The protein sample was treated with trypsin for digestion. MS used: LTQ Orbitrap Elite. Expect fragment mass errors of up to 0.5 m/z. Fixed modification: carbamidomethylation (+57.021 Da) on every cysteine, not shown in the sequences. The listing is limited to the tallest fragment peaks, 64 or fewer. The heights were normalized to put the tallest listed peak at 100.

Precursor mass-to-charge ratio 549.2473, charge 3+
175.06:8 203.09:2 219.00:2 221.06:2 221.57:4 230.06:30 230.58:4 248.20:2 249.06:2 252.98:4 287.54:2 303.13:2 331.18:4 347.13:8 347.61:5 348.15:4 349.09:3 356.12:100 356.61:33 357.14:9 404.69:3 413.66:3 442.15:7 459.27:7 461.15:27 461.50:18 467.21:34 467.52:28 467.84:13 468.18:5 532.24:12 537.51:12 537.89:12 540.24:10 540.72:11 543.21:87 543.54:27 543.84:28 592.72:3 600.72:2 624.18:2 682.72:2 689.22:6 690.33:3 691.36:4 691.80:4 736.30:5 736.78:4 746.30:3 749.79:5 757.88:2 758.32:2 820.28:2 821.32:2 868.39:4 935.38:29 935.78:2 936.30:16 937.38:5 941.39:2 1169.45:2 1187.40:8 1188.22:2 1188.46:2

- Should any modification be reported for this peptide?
  The answer is no.

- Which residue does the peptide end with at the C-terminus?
  Arginine, i.e. R.

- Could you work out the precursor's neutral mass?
  In daltons, 1644.720, from (m/z − 1.00728) × 3.

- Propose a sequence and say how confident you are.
  * MDAQMSRDHDQRR, very high

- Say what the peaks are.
  175.06: y1+; 331.18: y2+; 459.27: y3+; 230.06: y3++; 356.12: y5++; 413.66: y6++; 600.72: y9++; 467.21: y11+++; 820.28: b7+; 935.38: b8+; 1187.40: b10+; 736.30: b12++; 442.15: y3-NH3+; 1169.45: b10-H2O+; 543.21: precursor-H2O+++; 1188.22: b10+ 13C